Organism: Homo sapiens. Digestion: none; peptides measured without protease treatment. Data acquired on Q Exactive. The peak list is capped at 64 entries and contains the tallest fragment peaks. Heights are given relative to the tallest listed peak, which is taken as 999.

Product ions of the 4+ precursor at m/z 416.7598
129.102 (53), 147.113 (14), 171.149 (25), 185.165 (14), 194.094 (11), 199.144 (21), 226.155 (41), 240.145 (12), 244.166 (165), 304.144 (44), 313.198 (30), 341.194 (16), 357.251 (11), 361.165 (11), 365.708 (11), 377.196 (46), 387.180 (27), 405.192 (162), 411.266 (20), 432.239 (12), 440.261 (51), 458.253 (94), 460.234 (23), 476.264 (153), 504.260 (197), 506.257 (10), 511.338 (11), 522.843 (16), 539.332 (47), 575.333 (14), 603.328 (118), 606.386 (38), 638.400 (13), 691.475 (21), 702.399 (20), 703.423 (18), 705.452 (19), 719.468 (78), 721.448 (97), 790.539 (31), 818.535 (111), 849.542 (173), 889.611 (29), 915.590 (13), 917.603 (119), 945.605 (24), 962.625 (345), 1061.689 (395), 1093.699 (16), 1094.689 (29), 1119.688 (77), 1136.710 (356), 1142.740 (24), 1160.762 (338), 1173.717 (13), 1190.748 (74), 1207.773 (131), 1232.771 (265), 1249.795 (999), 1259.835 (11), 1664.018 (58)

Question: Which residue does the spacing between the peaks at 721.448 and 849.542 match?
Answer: The difference is 128.094, which corresponds to lysine (K), residue mass 128.095.

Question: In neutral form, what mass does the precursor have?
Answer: Neutral mass = 4 × (m/z − 1.00728) = 1663.010 Da.

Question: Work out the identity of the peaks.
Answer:
y1 147.113
y2 244.166
y3 357.251
y6 721.448
y7 849.542
y8 962.625
y9 1061.689
y10 1160.762
y11 1259.835
b2 304.144
b3 405.192
b4 504.260
b5 603.328
b6 702.399
y1-H2O 129.102
y2-H2O 226.155
y8-NH3 945.605
y9-NH3(2+) 522.843
b2-CH4SO 240.145
b3-CH4SO 341.194
b3-H2O 387.180
b3-H2O(2+) 194.094
b4-CH4SO 440.261
b5-CH4SO 539.332
b6-CH4SO 638.400
a3 377.196
a4 476.264
a5 575.333
precursor 1664.018
int(VV-CO) 171.149
int(VV) 199.144

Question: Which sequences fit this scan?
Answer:
1) RM[+15.9949]TVVVLKARHLPK	almost certain

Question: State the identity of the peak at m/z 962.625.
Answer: For m/z 962.625, the assignment is y8: the last 8 residues (LKARHLPK), charge 1+.

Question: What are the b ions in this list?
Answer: b2, b3, b4, b5 and b6.

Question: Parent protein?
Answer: Synaptotagmin-11 (SYT11, Q9BT88), residues 307 to 320.

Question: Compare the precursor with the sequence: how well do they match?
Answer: The theoretical value, m/z 416.7593, yields a relative error of +1.3 ppm.